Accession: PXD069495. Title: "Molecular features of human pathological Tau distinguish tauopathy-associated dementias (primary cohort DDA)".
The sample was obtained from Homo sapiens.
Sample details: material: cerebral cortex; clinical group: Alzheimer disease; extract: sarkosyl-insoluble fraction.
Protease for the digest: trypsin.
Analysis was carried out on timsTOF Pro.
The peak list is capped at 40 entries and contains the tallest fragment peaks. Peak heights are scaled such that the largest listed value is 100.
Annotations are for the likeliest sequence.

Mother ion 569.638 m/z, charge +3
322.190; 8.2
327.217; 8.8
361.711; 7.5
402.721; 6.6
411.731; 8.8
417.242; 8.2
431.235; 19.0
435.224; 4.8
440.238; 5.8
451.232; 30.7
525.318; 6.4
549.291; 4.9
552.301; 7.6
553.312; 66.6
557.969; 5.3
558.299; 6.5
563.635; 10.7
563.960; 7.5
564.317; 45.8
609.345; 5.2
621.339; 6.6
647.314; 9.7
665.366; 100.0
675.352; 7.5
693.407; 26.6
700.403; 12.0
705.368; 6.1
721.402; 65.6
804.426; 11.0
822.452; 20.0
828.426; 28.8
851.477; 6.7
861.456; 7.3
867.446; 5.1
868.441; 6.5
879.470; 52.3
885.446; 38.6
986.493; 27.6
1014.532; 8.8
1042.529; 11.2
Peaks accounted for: y2 322.190, y3 451.232, y4 564.317, y5 665.366, y6 828.426, y7 885.446, y8 986.493, y14++ 804.426, b3 327.217, b5 553.312, b7 721.402, b8 822.452, b8++ 411.731, b9 879.470, b9++ 440.238, b10 1042.529, y7-H2O 867.446, b8-H2O++ 402.721, b9-H2O 861.456, b9-H2O++ 431.235, a5 525.318, a7 693.407, a9 851.477, parent-H2O+++ 563.635, parent-NH3+++ 563.960, internal GYTL 435.224
Match: VARPEPATGYTLEFR [very high, 99%]
Elemental formula: C77H119N21O23 | From protein: Fascin (FSCN1, Q16658) | Position in protein: 203-217 | Species: Homo sapiens | Residues the ladder does not order: A2-R3, P4-E5, P6-A7, F14-R15